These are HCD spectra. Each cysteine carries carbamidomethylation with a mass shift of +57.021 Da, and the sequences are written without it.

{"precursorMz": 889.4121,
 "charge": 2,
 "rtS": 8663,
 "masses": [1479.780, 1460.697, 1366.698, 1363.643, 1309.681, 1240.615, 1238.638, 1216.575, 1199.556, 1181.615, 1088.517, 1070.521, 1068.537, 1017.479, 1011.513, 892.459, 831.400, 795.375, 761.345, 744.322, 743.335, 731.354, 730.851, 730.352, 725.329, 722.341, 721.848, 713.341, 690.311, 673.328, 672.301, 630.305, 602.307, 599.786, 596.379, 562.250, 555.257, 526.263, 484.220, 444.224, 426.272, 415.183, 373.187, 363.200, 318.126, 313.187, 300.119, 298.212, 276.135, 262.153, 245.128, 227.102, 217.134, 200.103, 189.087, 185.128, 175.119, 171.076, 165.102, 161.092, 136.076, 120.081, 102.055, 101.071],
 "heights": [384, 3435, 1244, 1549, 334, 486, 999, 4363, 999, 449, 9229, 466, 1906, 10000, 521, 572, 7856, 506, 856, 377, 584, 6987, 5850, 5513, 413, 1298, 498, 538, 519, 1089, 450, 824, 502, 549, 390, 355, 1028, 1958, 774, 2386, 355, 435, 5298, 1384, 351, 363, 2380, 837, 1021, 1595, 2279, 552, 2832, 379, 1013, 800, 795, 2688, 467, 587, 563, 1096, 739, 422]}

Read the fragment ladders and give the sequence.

Precursor record: m/z 889.4121 | charge 2+ | neutral mass 1776.810 Da.

y ions in order from the C-terminus, measured from water plus a proton (19.018):
y1 175.119: +156.101 = R
y2 262.153: +87.034 = S
y3 363.200: +101.047 = T
y4 526.263: +163.063 = Y
y5 673.328: +147.065 = F
y6 730.352: +57.024 = G
y7 831.400: +101.048 = T
y8 1017.479: +186.079 = W
y9 1088.517: +71.038 = A
y10 1216.575: +128.058 = Q
y11 1363.643: +147.068 = F
y12 1460.697: +97.054 = P
MH+ minus the last y ion: 317.12 = perhaps M + W (order unknown)

b series, N-terminal end first, starting from the mass of a proton (1.007):
b2 189.087: +188.080 = perhaps G + M, or S + T (order unknown)
b3 318.126: +129.039 = E
b4 415.183: +97.057 = P
b5 562.250: +147.067 = F
b6 690.311: +128.061 = Q
b7 761.345: +71.034 = A

Partial sequence: [188.080]EPFQAWTGFYTSR.

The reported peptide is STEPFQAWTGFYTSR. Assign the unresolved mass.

The gap of 188.080 is ST, calculated 188.080.
The peptide's calculated mass is 1776.811 Da.

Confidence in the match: confident
Matched peaks: 101.071 (imm. Q) | 102.055 (imm. E) | 120.081 (imm. F) | 136.076 (imm. Y) | 161.092 (a2) | 171.076 (b2-H2O) | 175.119 (y1) | 189.087 (b2) | 200.103 (internal QA) | 217.134 (internal PF-CO) | 227.102 (internal EP) | 245.128 (internal PF) | 262.153 (y2) | 276.135 (internal FQ) | 300.119 (b3-H2O) | 318.126 (b3) | 363.200 (y3) | 373.187 (internal PFQ) | 415.183 (b4) | 444.224 (internal PFQA) | 526.263 (y4) | 562.250 (b5) | 599.786 (y10-H2O^2) | 630.305 (internal PFQAW) | 672.301 (b6-H2O) | 673.328 (y5) | 690.311 (b6) | 721.848 (y12-H2O^2) | 722.341 (y12-NH3^2) | 730.352 (y6) | 730.851 (y12^2) | 731.354 (internal PFQAWT) | 743.335 (b7-H2O) | 744.322 (b7-NH3) | 761.345 (b7) | 795.375 (y13^2) | 831.400 (y7) | 1017.479 (y8) | 1088.517 (y9) | 1199.556 (y10-NH3) | 1216.575 (y10) | 1363.643 (y11) | 1460.697 (y12)